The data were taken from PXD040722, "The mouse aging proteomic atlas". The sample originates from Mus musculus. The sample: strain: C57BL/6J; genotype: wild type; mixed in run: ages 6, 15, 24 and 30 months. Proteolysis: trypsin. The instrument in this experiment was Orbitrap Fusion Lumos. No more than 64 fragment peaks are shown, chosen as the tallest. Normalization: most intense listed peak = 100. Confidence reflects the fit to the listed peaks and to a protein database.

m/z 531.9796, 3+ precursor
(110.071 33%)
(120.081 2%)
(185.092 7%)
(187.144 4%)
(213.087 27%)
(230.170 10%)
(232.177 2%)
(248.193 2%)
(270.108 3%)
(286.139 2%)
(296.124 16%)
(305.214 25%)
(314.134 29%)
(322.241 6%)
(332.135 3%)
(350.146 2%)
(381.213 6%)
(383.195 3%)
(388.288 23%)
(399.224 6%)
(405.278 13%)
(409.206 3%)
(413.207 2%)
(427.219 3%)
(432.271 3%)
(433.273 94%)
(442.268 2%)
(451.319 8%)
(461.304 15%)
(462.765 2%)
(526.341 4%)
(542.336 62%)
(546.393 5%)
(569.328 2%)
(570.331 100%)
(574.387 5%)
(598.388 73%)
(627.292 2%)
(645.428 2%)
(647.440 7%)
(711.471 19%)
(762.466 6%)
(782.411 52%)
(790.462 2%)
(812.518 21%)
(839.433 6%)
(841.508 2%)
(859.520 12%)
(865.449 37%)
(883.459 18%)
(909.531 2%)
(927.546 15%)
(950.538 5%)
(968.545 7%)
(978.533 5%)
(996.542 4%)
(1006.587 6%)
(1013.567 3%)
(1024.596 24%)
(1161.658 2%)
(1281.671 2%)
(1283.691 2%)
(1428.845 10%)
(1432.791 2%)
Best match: [TMTpro]-QHPDTLK[TMTpro]F [50%]; else [TMTpro]-QHPDTIK[TMTpro]F [50%]
Neutral mass: 1592.917 Da
Marked peaks under the best match: 110.071: immonium H; 120.081: immonium F; 185.092: int(PD-CO); 213.087: int(PD); 296.124: int(PDT-H2O); 305.214: cleaved tag; 314.134: int(PDT); 350.146: int(HPD); 383.195: b4-NH3²⁺; 405.278: a1; 427.219: int(PDTL); 433.273: b1; 542.336: a2; 546.393: int(LK[TMTpro]); 570.331: b2; 598.388: y2; 647.440: int(TLK[TMTpro]); 711.471: y3; 762.466: int(DTLK[TMTpro]); 782.411: b4; 812.518: y4; 859.520: int(PDTLK[TMTpro]); 865.449: b5-H2O; 883.459: b5; 909.531: y5-H2O; 927.546: y5; 968.545: a6; 978.533: b6-H2O; 996.542: b6; 1006.587: y6-H2O; 1024.596: y6; 1161.658: y7; 1428.845: b7